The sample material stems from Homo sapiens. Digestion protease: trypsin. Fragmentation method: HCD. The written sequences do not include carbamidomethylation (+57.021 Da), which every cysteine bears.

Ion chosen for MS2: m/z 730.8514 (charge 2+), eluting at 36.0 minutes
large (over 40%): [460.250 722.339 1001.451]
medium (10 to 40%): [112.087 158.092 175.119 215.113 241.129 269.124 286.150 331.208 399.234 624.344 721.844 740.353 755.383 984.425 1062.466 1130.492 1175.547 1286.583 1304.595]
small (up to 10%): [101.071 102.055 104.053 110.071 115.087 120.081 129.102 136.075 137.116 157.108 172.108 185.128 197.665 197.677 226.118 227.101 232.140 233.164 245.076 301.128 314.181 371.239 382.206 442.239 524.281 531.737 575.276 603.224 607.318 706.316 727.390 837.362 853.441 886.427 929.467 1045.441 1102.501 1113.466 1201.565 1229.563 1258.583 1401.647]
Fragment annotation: 101.071 (imm(Q)) | 102.055 (imm(E)) | 104.053 (imm(M)) | 112.087 (imm(R-NH3)) | 157.108 (y1-H2O+) | 158.092 (y1-NH3+) | 175.119 (y1+) | 215.113 (y2-NH3+) | 226.118 (int. PQ) | 232.140 (y2+) | 245.076 (int. DE) | 269.124 (b2-NH3+) | 286.150 (b2+) | 314.181 (y3-NH3+) | 331.208 (y3+) | 371.239 (a3+) | 382.206 (b3-NH3+) | 399.234 (b3+) | 442.239 (y4-H2O+) | 460.250 (y4+) | 531.737 (y9++) | 575.276 (y5+) | 603.224 (int. PQMMD) | 607.318 (b5-NH3+) | 624.344 (b5+) | 706.316 (y6+) | 721.844 (precursor-H2O++) | 722.339 (precursor-NH3++) | 727.390 (a6+) | 755.383 (b6+) | 837.362 (y7+) | 886.427 (b7+) | 984.425 (b8-NH3+) | 1001.451 (b8+) | 1045.441 (y9-NH3+) | 1062.466 (y9+) | 1102.501 (a9+) | 1113.466 (b9-NH3+) | 1130.492 (b9+) | 1175.547 (y10+) | 1201.565 (a10+) | 1229.563 (b10+) | 1258.583 (a11+) | 1286.583 (b11+) | 1304.595 (y11+)
Best match: RELPQMMDEVGR
Posterior probability: 0.99
Modified residues: none; Theoretical neutral mass: 1459.6912 Da; Intensity explained: 85%; Backbone bonds with an ion: 10 of 11; Organism: Homo sapiens; Neutral mass: 1459.688 Da